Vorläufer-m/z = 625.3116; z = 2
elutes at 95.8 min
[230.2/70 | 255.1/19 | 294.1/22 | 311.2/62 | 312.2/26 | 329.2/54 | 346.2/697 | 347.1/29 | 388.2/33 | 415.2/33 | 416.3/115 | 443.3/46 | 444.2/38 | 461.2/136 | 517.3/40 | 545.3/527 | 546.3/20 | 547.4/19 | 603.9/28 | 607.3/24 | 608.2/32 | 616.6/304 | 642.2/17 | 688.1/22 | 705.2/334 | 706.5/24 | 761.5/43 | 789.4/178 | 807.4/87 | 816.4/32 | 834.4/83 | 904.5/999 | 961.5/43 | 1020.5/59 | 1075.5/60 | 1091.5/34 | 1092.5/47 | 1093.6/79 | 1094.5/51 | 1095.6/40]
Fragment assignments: y3+ (346.2), y4+ (461.2), y5+ (608.2), y6+ (705.2), y7+ (834.4), b1+ (416.3), b2+ (545.3), b4+ (789.4), b5+ (904.5), b6+ (961.5), b7+ (1075.5), y3-NH3+ (329.2), y4-H2O+ (443.3), y7-H2O+ (816.4), a1+ (388.2), a2+ (517.3), a4+ (761.5), prec-H2O++ (616.6), b2+ M+1 (546.3)
Rank 1: [TMT6plex]-WEPFN[Deamidated]GNR [99%]
Modifications: a TMT 6/10/11-plex tag on the N-terminus and deamidation on N5; Chemical formula: C54[13C]4H81N14[15N]O16; Monoisotopic mass: 1248.6090 Da; Precursor error: -0.3 ppm; Explained intensity: 82%; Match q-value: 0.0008; Residues whose order the peaks leave open: none

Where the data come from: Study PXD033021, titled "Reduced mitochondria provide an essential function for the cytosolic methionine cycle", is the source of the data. The sample originates from Paratrimastix pyriformis. The sample: material: cells; tmt channels: differential centrifugation subcellular fractions (LOPIT). Cleaved with trypsin. Instrument: Orbitrap Fusion (fragmentation by CID). Expect fragment mass errors of up to 0.5 m/z.